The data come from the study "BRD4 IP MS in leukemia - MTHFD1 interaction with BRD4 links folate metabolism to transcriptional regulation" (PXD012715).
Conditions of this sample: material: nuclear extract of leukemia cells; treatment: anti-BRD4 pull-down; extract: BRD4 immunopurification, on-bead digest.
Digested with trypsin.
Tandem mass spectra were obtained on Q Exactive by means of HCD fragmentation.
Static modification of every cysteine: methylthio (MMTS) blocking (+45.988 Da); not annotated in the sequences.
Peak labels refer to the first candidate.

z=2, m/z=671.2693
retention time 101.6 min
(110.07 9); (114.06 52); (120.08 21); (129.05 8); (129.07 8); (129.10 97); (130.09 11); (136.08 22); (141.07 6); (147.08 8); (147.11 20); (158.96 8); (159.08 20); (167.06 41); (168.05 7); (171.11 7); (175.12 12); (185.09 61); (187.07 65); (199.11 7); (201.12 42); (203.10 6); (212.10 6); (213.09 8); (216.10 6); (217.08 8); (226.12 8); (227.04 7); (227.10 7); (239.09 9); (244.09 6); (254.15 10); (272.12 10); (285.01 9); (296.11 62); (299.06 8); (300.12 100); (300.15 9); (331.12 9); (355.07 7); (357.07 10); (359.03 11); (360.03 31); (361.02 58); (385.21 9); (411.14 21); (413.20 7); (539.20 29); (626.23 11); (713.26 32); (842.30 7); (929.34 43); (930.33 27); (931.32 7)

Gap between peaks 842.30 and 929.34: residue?
Subtraction gives 87.04, which matches the residue mass of serine (S) (87.03).

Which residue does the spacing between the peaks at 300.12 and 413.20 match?
Between the peaks lies a gap of 113.08, matching leucine or isoleucine (L/I), for which the residue mass is 113.08.

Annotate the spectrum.
147.11 [y1], 296.11 [y2], 411.14 [y3], 539.20 [y5], 626.23 [y6], 713.26 [y7], 842.30 [y8], 929.34 [y9], 114.06 [b1], 185.09 [b2], 300.12 [b3], 413.20 [b4], 129.10 [y1-H2O], 130.09 [y1-NH3], 272.12 [a3], 385.21 [a4], 129.07 [int(GA)], 159.08 [int(AD-CO)], 187.07 [int(AD)], 201.12 [int(IS)], 216.10 [int(SGA)], 217.08 [int(SE)], 244.09 [int(GAD)], 300.15 [int(ADI)], 331.12 [int(SGAD)]

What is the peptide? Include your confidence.
(ac)-AADISESSGADCK
Match probability: 0.99

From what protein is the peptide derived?
Density-regulated protein (DENR, O43583), residues 2 to 14.